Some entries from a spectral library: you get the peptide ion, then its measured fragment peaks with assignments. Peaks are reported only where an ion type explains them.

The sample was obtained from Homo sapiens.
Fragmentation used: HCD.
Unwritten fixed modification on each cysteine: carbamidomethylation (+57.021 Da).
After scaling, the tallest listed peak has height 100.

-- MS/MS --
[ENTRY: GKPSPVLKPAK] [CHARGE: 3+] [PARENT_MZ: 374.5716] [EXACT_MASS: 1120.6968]
Peak mz Relative ion
1 129.102 100 y1-H2O
2 130.086 3 y1-NH3
3 147.112 6 y1
4 157.097 17 PS-CO internal
5 167.081 2 PS-H2O internal
6 169.097 9 b2-NH3
7 169.133 8 PV-CO internal
8 185.092 19 PS internal
9 186.123 15 b2
10 197.128 7 PV internal
11 218.149 2 y2
12 234.134 1 b5++
13 242.185 6 LK internal
14 266.149 1 b3-NH3
15 284.160 2 SPV internal
16 297.191 4 y3-H2O
17 310.211 7 PVL internal
18 312.867 2 y9+++
19 313.203 2 y9+++ isotope
20 315.202 21 y3
21 352.198 1 b4-H2O
22 370.209 3 b4
23 376.754 38 y7++
24 381.212 3 PSPV internal
25 397.241 2 SPVL internal
26 420.269 8 y8++
27 438.306 5 PVLK internal
28 443.296 7 y4
29 450.232 1 b5-NH3
30 459.791 2 y9-H2O++
31 467.261 2 b5
32 468.796 15 y9++
33 494.296 2 PSPVL internal
34 556.380 16 y5
35 566.333 1 b6
36 606.396 2 PVLKPA internal
37 622.393 1 PSPVLK internal
38 655.448 6 y6
39 752.499 35 y7
40 839.531 8 y8
Chance of being right: 0.99

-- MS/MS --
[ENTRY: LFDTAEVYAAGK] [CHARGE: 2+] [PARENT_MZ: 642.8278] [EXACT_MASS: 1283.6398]
Peak mz Relative ion
1 120.081 89 immonium F
2 129.102 9 y1-H2O
3 130.087 3 y1-NH3
4 136.076 8 immonium Y
5 147.113 3 y1
6 155.082 3 TA-H2O internal
7 173.092 4 TA internal
8 199.072 4 DT-H2O internal
9 201.088 4 AE internal
10 204.134 7 y2
11 217.082 5 DT internal
12 233.165 88 a2
13 261.160 27 b2
14 263.105 5 FD internal
15 275.171 21 y3
16 346.208 21 y4
17 376.187 8 b3
18 417.163 6 DTAE internal
19 509.274 31 y5
20 608.338 21 y6
21 737.385 29 y7
22 808.417 30 y8
23 909.471 34 y9
24 1006.478 9 y10-H2O
25 1024.490 100 y10
26 1171.559 18 y11
Chance of being right: 0.99

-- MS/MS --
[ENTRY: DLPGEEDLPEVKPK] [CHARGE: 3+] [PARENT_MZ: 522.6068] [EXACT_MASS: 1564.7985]
Peak mz Relative ion
1 129.102 47 y1-H2O
2 130.086 13 y1-NH3
3 147.112 20 y1
4 201.123 100 a2
5 226.154 10 y2-H2O
6 229.118 12 b2
7 244.165 32 y2
8 284.123 11 PGE internal
9 326.170 10 b3
10 340.211 4 y6-H2O++
11 349.214 26 y6++
12 372.260 10 y3
13 413.167 13 PGEE internal
14 446.568 2 y12+++
15 454.266 8 y8-H2O++
16 471.327 6 y4
17 494.226 7 b5-H2O
18 528.192 30 PGEED internal
19 600.371 7 y5
20 613.282 5 a6
21 641.280 10 b6
22 669.350 19 y12++
23 697.421 28 y6
24 810.504 4 y7
25 925.529 4 y8
26 1054.577 3 y9
27 1240.645 4 y11
Chance of being right: 0.99

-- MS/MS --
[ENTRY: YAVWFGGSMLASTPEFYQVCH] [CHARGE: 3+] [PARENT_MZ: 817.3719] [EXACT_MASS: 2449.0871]
Peak mz Relative ion
1 101.071 20 immonium Q
2 110.072 10 immonium H
3 120.081 98 immonium F
4 136.076 30 immonium Y
5 156.077 19 y1
6 159.091 18 immonium W
7 207.113 23 a2
8 235.107 62 b2
9 314.150 10 SML-H2O internal
10 316.107 28 y2
11 332.160 12 SML internal
12 334.177 19 b3
13 374.172 9 PEF internal
14 415.175 18 y3
15 520.251 18 b4
16 526.218 11 y4-NH3
17 540.233 48 y8++
18 543.233 11 y4
19 590.753 11 y9++
20 665.292 14 PEFYQ internal
21 667.324 14 b5
22 706.294 20 y5
23 764.360 18 PEFYQV internal
24 781.363 12 b7
25 850.384 14 b8-H2O
26 853.364 30 y6
27 868.407 13 b8
28 981.429 11 b9-H2O
29 982.424 21 y7
30 999.441 26 b9
31 1079.461 100 y8
32 1112.514 10 b10
33 1180.501 9 y9
34 1267.535 12 y10
Chance of being right: 0.99

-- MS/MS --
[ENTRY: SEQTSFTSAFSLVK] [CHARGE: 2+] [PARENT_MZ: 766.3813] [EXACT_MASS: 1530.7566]
Peak mz Relative ion
1 120.080 21 immonium F
2 129.102 11 y1-H2O
3 130.086 11 y1-NH3
4 147.112 27 y1
5 189.086 48 a2
6 199.071 3 b2-H2O
7 202.118 5 QT-CO internal
8 212.101 23 QT-H2O internal
9 217.081 49 b2
10 230.113 23 QT internal
11 240.096 6 EQ-H2O internal
12 246.180 19 y2
13 249.122 3 FT internal
14 258.107 6 EQ internal
15 327.127 5 b3-H2O
16 345.139 38 b3
17 359.263 5 y3
18 428.176 6 b4-H2O
19 446.191 17 b4
20 446.296 33 y4
21 515.208 19 b5-H2O
22 593.361 22 y5
23 649.342 46 y12-H2O++
24 662.279 6 b6-H2O
25 664.395 20 y6
26 751.430 50 y7
27 757.381 6 parent-H2O++
28 852.478 92 y8
29 999.549 84 y9
30 1086.581 100 y10
31 1169.622 11 y11-H2O
32 1187.625 84 y11
33 1298.663 13 y12-NH3
34 1315.689 14 y12
Chance of being right: 0.99